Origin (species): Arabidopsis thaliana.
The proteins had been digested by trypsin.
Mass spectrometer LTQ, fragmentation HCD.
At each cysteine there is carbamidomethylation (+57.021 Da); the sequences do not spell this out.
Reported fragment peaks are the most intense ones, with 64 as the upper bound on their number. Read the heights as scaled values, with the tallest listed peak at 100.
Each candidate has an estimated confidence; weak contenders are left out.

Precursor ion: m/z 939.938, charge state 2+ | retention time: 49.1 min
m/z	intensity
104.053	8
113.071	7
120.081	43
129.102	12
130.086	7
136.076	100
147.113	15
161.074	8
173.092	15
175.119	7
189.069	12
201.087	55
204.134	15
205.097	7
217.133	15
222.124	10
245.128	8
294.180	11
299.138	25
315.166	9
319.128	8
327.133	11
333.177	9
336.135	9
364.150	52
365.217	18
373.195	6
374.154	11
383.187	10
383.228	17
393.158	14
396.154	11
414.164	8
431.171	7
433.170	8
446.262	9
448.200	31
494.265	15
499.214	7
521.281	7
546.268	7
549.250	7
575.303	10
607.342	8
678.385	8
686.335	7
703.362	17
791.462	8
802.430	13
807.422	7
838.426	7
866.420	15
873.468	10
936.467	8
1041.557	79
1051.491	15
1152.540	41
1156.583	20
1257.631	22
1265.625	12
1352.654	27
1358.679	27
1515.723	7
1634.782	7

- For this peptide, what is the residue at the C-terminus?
  It is lysine (K).

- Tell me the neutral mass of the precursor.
  By the relation M = (m/z − 1.00728) × 2, M is 1877.861 Da.

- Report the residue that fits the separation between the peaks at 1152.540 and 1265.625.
  The gap is 113.085, which matches leucine or isoleucine (L/I), residue mass 113.084.

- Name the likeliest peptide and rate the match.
  AEYYSITDEEALEAFK
Conf.: 99%
Also possible: none in contention

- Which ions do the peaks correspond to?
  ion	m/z
F immonium	120.081
y1-H2O	129.102
y1-NH3	130.086
Y immonium	136.076
y1	147.113
a2	173.092
b2	201.087
y2	294.180
int YY-CO	299.138
int YY	327.133
b3	364.150
y3	365.217
int YYS-H2O	396.154
int YYS	414.164
y4	494.265
y5	607.342
y6	678.385
y7	807.422
y8	936.467
y9	1051.491
y10	1152.540
y11	1265.625
y12	1352.654
y13	1515.723

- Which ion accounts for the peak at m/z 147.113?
  mz=147.113; ion=y1; description=the last residue (K), charge 1+

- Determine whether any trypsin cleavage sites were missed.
  Count: 0.

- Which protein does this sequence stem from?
  Tryptophan synthase beta chain 1, chloroplastic (TSB1, P14671), residues 400 to 415 (not unique: other genes encoding it, 1).